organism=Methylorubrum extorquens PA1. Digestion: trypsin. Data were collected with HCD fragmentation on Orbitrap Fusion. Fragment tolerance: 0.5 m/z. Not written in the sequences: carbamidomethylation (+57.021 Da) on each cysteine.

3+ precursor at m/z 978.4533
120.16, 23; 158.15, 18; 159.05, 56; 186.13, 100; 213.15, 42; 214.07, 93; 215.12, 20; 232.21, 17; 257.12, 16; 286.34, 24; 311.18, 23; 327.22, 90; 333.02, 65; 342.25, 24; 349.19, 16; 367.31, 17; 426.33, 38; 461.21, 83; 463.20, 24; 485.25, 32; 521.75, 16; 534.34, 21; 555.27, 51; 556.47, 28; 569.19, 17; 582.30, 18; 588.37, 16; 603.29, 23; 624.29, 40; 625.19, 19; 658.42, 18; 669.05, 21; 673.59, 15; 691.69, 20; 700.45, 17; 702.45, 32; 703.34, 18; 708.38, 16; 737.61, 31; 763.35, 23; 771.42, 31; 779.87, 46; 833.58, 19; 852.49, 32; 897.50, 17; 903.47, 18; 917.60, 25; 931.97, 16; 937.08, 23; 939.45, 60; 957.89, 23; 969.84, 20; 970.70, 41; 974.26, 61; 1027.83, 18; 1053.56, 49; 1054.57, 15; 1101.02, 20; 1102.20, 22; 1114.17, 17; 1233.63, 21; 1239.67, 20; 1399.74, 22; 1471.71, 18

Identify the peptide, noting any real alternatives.
1. NVIVEFPSYDDALACWNSDLYQSAR	secure

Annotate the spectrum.
ion	m/z
immonium F	120.16
immonium W	159.05
a2	186.13
b2	214.07
b3	327.22
y3	333.02
b4	426.33
y4	461.21
b5	555.27
y5	624.29
y5 M+1	625.19
y11++	700.45
b6	702.45
b6 M+1	703.34
y6	737.61
y7	852.49
b16-H2O++	931.97
y8	939.45
y9	1053.56
y9 M+1	1054.57
y10	1239.67
y11	1399.74

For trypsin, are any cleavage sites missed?
No missed sites.